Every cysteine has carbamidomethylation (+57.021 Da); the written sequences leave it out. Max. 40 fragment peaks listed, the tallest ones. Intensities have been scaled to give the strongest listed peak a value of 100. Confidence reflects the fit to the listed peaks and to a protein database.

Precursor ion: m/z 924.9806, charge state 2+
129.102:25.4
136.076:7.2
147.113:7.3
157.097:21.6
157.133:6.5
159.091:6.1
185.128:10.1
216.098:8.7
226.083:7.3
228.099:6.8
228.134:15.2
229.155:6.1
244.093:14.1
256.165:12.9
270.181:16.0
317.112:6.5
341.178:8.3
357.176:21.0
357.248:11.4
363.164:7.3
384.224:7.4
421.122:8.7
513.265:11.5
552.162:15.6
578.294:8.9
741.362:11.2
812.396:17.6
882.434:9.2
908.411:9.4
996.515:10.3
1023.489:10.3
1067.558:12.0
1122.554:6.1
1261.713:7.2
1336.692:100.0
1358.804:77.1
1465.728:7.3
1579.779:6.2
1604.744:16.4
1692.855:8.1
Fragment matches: 147.113 -> y1, 578.294 -> y5, 741.362 -> y6, 812.396 -> y7, 996.515 -> y9, 1067.558 -> y10, 1336.692 -> y13, 1465.728 -> y14, 1579.779 -> y15, 1692.855 -> y16, 157.097 -> b1, 270.181 -> b2, 384.224 -> b3, 513.265 -> b4, 129.102 -> a1, 157.133 -> internal AI-CO, 185.128 -> internal AI, 216.098 -> internal NE-CO, 226.083 -> internal NE-H2O, 228.134 -> internal IN, 244.093 -> internal NE, 256.165 -> internal AAI, 357.176 -> internal INE, 136.076 -> Y immonium
Putative IDs: {"(carb)-IINEPTAAAIAYGMDKK": "85%"}
Mods: carbamylation on the N-terminus; Precursor mass error: +0.8 ppm; Matched intensity: 64%; Bonds covered: 10 of 16; Residues the ladder does not order: P5-A7, A9-I10, G13-K16

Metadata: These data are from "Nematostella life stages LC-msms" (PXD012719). Taxonomy: Nematostella vectensis. The protease here was trypsin. MS/MS acquired on Q Exactive. Fragment peaks have been charge-reduced to 1+ wherever their charge could be determined.